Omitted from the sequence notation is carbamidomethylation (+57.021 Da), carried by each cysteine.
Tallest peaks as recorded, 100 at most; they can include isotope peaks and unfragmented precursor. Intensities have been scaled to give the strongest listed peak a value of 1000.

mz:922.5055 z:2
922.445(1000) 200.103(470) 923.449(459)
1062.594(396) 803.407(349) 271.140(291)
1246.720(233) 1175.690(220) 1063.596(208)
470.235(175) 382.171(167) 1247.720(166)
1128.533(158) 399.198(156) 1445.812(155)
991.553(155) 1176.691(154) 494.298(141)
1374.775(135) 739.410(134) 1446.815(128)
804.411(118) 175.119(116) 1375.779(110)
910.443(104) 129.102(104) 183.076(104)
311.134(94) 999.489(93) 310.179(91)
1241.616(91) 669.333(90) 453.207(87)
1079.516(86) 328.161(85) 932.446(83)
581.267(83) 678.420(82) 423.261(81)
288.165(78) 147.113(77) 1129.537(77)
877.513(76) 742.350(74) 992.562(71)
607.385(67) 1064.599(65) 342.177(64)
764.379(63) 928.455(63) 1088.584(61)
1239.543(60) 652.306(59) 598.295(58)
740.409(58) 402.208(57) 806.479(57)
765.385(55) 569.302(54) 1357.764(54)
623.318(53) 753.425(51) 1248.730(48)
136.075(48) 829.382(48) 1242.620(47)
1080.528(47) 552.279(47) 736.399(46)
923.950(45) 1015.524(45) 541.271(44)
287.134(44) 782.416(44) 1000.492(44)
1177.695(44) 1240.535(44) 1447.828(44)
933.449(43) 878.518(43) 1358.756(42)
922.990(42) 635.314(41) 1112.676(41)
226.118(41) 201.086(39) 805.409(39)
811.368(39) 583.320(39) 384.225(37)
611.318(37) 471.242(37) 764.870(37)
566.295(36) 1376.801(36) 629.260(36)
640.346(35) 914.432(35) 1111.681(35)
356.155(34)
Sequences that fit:
1) AQAQAQAIANAQALALYK (secure)
Modifications: none
Formula: C81H134N24O25
Bonds covered: 16 of 17
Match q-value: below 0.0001
Order taken from the database: A1-Q2
Peak annotations: 147.113: y1 +K | 310.179: y2 +Y | 423.261: y3 +L | 494.298: y4 +A | 607.385: y5 +L | 678.420: y6 +A | 806.479: y7 +Q | 877.513: y8 +A | 991.553: y9 +N | 1062.594: y10 +A | 1175.690: y11 +I | 1246.720: y12 +A | 1374.775: y13 +Q | 1445.812: y14 +A | 200.103: b2 +AQ | 271.140: b3 +A | 399.198: b4 +Q | 470.235: b5 +A | 598.295: b6 +Q | 669.333: b7 +A | 782.416: b8 +I | 129.102: y1-18 | 183.076: b2-17 | 382.171: b4-17 | 453.207: b5-17 | 581.267: b6-17 | 652.306: b7-17 | 328.161: int QAQ | 384.225: int AQAI | 136.075: imm Y | 471.242: b5+i | 878.518: y8+i | 992.562: y9+i | 1063.596: y10+i | 1064.599: y10+2i | 1176.691: y11+i | 1177.695: y11+2i | 1247.720: y12+i | 1248.730: y12+2i | 1375.779: y13+i | 1446.815: y14+i | 1447.828: y14+2i
Looks chimeric with: AYHEQLSVAEITNACFEPANQM[Oxidation]VK [z=3] - 742.350: b6 | 803.407: y7 | 829.382: b7 | 928.455: b8 | 932.446: y8 | 999.489: b9 | 1079.516: y9 | 1128.533: b10 | 1239.543: y10 | 1241.616: b11

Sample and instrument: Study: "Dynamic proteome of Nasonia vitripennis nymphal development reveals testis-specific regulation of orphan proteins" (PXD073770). This one is from Nasonia vitripennis. Digested with trypsin. Analysis was carried out on Q Exactive HF.